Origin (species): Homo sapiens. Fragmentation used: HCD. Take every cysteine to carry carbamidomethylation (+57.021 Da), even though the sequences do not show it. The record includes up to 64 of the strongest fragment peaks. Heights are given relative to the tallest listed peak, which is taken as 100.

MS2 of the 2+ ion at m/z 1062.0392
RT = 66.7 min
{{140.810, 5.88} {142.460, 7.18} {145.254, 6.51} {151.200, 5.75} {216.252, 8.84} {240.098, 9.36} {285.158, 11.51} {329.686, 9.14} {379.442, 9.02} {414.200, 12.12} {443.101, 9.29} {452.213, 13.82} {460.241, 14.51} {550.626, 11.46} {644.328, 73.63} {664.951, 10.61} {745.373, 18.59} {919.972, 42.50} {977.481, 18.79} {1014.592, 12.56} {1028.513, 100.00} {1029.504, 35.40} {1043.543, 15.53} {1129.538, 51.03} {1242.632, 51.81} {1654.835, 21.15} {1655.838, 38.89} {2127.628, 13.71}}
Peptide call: GLNPSPSEVITPWTPSPSEK
Match confidence: 0.90
Not ruled out: none close
Modifications: none; Chemical formula: C95H147N23O32; Bonds covered: 8 of 19; Protein match: Smoothelin-like protein 2 (SMTNL2, Q2TAL5); Residues: 226-245
Interpreted peaks: 285.158 b(3), 452.213 b(5)-NH3, 460.241 y(4), 644.328 y(6), 745.373 y(7), 919.972 y(17)²⁺, 977.481 b(10)-NH3, 1028.513 y(9), 1129.538 y(10), 1242.632 y(11), 1654.835 y(15), 1655.838 y(15) 13C